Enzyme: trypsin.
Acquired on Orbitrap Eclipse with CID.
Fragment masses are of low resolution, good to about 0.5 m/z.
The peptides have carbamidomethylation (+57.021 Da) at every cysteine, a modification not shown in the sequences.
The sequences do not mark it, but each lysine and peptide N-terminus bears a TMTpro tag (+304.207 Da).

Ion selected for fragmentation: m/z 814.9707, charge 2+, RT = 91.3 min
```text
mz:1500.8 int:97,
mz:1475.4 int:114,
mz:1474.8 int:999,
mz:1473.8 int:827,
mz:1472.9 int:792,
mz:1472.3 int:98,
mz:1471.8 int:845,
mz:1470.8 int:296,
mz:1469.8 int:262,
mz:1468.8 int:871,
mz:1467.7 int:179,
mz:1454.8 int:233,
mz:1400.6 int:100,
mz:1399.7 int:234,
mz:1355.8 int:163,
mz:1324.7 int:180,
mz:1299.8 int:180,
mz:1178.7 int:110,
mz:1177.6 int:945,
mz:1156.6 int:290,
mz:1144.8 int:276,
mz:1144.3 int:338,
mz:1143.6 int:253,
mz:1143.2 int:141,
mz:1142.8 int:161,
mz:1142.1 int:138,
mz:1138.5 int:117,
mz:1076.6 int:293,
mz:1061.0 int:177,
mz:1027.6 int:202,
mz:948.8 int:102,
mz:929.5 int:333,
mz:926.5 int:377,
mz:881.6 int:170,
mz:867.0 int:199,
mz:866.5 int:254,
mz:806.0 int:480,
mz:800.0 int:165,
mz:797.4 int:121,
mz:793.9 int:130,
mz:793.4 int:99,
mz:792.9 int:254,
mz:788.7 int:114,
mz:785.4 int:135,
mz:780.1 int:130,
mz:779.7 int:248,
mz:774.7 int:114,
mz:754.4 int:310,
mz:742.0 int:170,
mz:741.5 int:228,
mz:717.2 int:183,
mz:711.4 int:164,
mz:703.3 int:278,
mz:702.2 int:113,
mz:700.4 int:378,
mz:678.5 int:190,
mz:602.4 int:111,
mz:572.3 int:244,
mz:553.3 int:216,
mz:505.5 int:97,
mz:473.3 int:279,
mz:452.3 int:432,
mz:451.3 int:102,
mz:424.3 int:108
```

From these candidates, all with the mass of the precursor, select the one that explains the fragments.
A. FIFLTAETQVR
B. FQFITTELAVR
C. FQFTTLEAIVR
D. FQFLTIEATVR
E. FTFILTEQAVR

E = FTFILTEQAVR.

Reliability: secure, 99%
Matched peaks: 473.3 is y4 | 602.4 is y5 | 703.3 is y6 | 929.5 is y8 | 1076.6 is y9 | 1177.6 is y10 | 452.3 is b1 | 553.3 is b2 | 700.4 is b3 | 926.5 is b5 | 1027.6 is b6 | 1156.6 is b7 | 1355.8 is b9 | 1454.8 is b10 | 424.3 is a1 | 785.4 is a4 | 806.0 is parent-H2O 2+ | 1178.7 is y10 M+1